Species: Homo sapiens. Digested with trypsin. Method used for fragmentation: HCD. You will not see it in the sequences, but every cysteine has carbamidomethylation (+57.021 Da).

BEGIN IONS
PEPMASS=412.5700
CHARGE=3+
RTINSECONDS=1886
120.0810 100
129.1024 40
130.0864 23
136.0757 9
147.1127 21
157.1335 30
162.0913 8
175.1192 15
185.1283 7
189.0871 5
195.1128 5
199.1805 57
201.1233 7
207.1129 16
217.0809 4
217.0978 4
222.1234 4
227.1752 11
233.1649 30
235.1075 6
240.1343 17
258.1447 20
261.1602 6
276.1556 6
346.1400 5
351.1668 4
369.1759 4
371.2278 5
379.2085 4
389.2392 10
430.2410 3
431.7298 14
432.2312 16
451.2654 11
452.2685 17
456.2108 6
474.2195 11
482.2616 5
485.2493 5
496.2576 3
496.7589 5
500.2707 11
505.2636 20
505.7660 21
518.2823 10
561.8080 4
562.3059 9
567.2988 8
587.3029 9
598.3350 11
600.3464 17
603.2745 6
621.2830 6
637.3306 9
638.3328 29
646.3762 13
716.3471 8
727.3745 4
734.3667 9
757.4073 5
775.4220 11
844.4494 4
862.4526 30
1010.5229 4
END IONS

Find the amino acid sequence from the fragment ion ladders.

With m/z 412.5700 and charge 3+, the precursor has a neutral mass of 1234.688 Da.

y ladder as read from the C-terminus, with water plus a proton (19.018) as the base:
y1 147.1127: +128.0949 = K
y2 276.1556: +129.0429 = tentatively E
y3 389.2392: +113.0836 = L/I
y4 518.2823: +129.0431 = E
y5 646.3762: +128.0939 = K
y6 775.4220: +129.0458 = E
y7 862.4526: +87.0306 = S
Between the last y ion and the whole peptide (MH+): 373.24 = residues left unassigned

These steps get as far as [373.24]SEKEL[129.0429]K, leaving the gaps open. Mass does not tell L from I, so L stands for either.

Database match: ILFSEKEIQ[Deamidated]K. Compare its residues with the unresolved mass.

The gap of 373.24 is ILF, calculated 373.237.
The gap of 129.0429 is Q[Deamidated], calculated 129.043.
The whole peptide comes to 1234.681 Da, against 1234.688 measured.

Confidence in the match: 0.90
Annotated peaks: 120.0810 is immonium F | 129.1024 is y1-H2O | 130.0864 is y1-NH3 | 147.1127 is y1 | 189.0871 is int(SE-CO) | 199.1805 is a2 | 207.1129 is int(FS-CO) | 217.0809 is int(SE) | 217.0978 is int(FS-H2O) | 227.1752 is b2 | 233.1649 is int(LF-CO) | 235.1075 is int(FS) | 258.1447 is y2-H2O | 261.1602 is int(LF) | 276.1556 is y2 | 371.2278 is y3-H2O | 379.2085 is y6-H2O++ | 389.2392 is y3 | 431.7298 is y7++ | 474.2195 is int(SEKE) | 496.2576 is y8-H2O++ | 500.2707 is y4-H2O | 505.2636 is y8++ | 505.7660 is y8++ 13C | 518.2823 is y4 | 561.8080 is y9++ | 646.3762 is y5 | 757.4073 is y6-H2O | 775.4220 is y6 | 844.4494 is y7-H2O | 862.4526 is y7